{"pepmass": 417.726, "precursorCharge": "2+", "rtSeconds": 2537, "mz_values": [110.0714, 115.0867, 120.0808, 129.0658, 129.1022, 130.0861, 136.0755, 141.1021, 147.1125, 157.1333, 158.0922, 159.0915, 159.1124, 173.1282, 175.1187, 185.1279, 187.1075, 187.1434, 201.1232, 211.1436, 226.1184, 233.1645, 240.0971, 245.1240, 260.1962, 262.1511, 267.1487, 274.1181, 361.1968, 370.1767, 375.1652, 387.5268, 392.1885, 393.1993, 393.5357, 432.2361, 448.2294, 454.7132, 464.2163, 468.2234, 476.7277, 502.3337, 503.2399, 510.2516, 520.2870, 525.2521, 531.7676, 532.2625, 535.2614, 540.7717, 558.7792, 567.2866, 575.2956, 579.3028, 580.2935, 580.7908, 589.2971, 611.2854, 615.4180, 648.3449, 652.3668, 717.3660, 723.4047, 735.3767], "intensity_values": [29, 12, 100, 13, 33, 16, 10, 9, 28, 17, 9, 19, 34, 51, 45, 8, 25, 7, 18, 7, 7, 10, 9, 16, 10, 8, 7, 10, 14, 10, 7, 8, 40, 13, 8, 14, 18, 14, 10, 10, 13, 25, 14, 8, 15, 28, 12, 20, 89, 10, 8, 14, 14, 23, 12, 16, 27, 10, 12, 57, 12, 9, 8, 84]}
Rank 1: VSISWSR
How sure: 99%
Elemental formula: C37H59N11O11
Theoretical neutral mass: 833.4396 Da
Matched intensity: 32%
Backbone bonds with an ion: 6 of 6
Matched peaks:
| m/z | ion |
|---|---|
| 175.1187 | y1 |
| 262.1511 | y2 |
| 448.2294 | y3 |
| 535.2614 | y4 |
| 648.3449 | y5 |
| 735.3767 | y6 |
| 187.1075 | b2 |
| 158.0922 | y1-NH3 |
| 245.1240 | y2-NH3 |
| 717.3660 | y6-H2O |
| 159.1124 | a2 |
| 159.0915 | imm W |

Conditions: The sample was sourced from Drosophila melanogaster. The proteins had been digested by trypsin. Acquisition: HCD on Q Exactive.